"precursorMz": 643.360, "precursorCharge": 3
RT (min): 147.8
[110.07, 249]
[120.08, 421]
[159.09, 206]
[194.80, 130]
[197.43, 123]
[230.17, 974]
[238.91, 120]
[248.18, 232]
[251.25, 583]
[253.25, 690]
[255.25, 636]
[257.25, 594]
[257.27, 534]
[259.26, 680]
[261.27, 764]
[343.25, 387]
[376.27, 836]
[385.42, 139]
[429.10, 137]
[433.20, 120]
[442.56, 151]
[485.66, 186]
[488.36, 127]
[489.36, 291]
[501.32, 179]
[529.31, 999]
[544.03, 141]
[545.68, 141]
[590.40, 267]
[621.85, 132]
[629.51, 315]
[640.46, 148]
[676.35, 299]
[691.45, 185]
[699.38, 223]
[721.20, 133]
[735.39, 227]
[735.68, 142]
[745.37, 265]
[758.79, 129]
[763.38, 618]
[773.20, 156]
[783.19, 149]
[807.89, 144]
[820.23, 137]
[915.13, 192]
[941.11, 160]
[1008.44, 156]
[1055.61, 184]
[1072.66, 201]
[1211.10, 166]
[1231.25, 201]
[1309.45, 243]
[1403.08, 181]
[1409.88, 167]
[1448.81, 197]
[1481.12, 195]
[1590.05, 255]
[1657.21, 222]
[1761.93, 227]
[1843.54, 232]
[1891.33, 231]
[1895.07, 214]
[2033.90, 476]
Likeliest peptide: (+229.16)-LGEM(+15.99)SIVFDTTLK(+229.16)
Chance of being right: 99%
Modified residues: a TMT 6/10/11-plex tag on the N-terminus, oxidation on M4 and a TMT 6/10/11-plex tag on K13
Chemical formula: C81[13C]8H148N16[15N]2O26S
Theoretical neutral mass: 1927.0742 Da
Protein match: VWFD domain-containing protein (MGAL_10B092382A, A0A8B6HNF8)
Protein positions: 1494-1506
Precursor neutral mass: 1927.058 Da
Residues the ladder does not order: G2-E3, I6-D9
Peak assignments: 376.27 (y1) | 489.36 (y2) | 590.40 (y3) | 691.45 (y4) | 343.25 (b1) | 529.31 (b3) | 676.35 (b4) | 763.38 (b5) | 699.38 (b5-CH4SO) | 745.37 (b5-H2O) | 501.32 (a3) | 735.39 (a5) | 120.08 (Imm-F) | 230.17 (tag ion)

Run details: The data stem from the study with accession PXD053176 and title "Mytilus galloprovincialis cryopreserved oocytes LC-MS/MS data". Derived from Mytilus galloprovincialis. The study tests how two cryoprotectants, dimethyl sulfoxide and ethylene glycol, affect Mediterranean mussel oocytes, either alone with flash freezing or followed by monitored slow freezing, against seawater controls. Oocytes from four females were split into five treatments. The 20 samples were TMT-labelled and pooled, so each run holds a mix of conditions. Experimental condition: material: oocytes; multiplexed conditions: seawater control, DMSO 1.5 M, ethylene glycol 1.5 M, each cryoprotectant with flash freezing or monitored slow freezing; fraction: 7. Digestion protease: trypsin. Acquisition instrument: LTQ Orbitrap Elite.